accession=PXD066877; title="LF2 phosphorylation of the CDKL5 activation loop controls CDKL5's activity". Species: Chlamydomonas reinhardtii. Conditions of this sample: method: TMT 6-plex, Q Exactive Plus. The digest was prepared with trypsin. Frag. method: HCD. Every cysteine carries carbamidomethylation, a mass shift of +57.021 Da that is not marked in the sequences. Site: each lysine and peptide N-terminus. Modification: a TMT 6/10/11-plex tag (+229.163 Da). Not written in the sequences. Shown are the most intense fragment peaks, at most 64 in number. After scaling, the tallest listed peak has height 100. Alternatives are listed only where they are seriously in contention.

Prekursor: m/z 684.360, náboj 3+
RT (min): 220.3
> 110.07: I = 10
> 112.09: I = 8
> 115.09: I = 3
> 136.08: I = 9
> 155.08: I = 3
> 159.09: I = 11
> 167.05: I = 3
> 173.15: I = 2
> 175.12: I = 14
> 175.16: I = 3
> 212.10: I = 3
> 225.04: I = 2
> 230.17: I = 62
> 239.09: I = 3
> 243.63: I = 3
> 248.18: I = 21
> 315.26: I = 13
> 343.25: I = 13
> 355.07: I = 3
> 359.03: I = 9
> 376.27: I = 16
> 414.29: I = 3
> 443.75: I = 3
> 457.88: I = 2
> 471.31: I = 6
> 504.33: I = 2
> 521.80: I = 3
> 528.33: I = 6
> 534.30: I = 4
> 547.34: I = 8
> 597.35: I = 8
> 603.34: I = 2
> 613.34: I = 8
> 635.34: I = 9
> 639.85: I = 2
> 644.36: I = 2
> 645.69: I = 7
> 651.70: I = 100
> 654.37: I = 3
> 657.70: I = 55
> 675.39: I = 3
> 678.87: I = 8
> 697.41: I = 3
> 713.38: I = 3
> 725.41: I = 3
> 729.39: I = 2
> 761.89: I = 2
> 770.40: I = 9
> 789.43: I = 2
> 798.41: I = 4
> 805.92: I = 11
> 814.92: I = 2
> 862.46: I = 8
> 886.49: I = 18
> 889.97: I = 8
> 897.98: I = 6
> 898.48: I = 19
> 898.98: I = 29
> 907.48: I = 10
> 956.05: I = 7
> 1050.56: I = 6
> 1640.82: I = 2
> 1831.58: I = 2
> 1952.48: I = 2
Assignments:
m/z 376.27: y1
m/z 547.34: y3
m/z 675.39: y4
m/z 789.43: y5
m/z 886.49: y6
m/z 443.75: y6++
m/z 521.80: y7++
m/z 678.87: y10++
m/z 343.25: b1
m/z 414.29: b2
m/z 528.33: b3
m/z 713.38: y11-H3PO4++
m/z 770.40: y12-H3PO4++
m/z 805.92: y13-H3PO4++
m/z 597.35: b4-H3PO4
m/z 654.37: b5-H3PO4
m/z 725.41: b6-H3PO4
m/z 534.30: b8-H3PO4++
m/z 639.85: b10-H3PO4++
m/z 315.26: a1
m/z 651.70: precursor-H3PO4+++
m/z 212.10: internal PN
m/z 112.09: immonium R-NH3
m/z 159.09: immonium W
m/z 230.17: intact tag
Top hit: LANS[Phospho]GAWRPNQGNK
Est. probability: 99%
Matched intensity: 52%; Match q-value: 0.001; From protein: Cilia-and flagella-associated protein 96 (CHLRE_03g146127v5, A8J2Y0); Precursor neutral mass: 2050.058 Da; Order not shown by the fragments: G5-W7, G12-N13